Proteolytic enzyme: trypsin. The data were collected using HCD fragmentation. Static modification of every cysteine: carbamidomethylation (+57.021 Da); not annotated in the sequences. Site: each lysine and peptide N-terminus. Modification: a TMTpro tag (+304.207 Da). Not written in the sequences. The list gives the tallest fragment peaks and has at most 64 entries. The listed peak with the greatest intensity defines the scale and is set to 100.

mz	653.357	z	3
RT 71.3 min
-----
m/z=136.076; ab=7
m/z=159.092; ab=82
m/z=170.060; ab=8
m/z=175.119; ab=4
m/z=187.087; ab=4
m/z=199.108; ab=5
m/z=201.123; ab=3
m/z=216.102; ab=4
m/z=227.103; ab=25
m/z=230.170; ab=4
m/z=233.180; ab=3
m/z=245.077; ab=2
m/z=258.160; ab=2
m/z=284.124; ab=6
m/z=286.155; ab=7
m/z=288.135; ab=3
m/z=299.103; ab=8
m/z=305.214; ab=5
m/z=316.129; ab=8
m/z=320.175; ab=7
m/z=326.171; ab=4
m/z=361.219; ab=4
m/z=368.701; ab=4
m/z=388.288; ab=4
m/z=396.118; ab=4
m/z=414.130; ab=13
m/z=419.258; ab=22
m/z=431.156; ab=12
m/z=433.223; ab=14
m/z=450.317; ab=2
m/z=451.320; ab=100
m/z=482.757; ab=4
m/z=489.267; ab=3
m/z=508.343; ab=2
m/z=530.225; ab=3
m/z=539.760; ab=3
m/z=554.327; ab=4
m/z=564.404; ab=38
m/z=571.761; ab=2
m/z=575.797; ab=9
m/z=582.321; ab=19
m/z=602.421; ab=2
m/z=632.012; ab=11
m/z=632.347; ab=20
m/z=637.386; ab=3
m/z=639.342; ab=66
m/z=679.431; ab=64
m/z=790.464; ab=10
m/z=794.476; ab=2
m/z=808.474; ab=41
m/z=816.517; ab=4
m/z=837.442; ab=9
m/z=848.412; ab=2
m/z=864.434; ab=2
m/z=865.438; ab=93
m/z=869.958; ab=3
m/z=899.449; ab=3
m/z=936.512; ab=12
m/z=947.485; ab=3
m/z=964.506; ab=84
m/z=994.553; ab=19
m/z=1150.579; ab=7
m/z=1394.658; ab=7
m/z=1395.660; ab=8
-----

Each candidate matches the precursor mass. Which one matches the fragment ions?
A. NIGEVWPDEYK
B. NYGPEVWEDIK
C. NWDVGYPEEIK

B
How many b and y ions does each candidate match? 2 for A, 12 for B and 4 for C.

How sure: 0.99
Explained peaks:
- y1, 451.320
- y2, 564.404
- y3, 679.431
- y4, 808.474
- y5, 994.553
- b1, 419.258
- b2, 582.321
- b3, 639.342
- b5, 865.438
- b6, 964.506
- b7, 1150.579
- b9, 1394.658
- y4-H2O, 790.464
- y5-NH3++, 489.267
- b5-NH3, 848.412
- b6-NH3, 947.485
- a2, 554.327
- a5, 837.442
- a6, 936.512
- internal PE-CO, 199.108
- internal PE, 227.103
- internal ED, 245.077
- internal VW-CO, 258.160
- internal GPE, 284.124
- internal VW, 286.155
- internal WE-CO, 288.135
- internal WE, 316.129
- internal PEV, 326.171
- internal WED, 431.156
- internal VWED, 530.225
- immonium Y, 136.076
- immonium W, 159.092
- whole tag, 305.214
- b9 iso1, 1395.660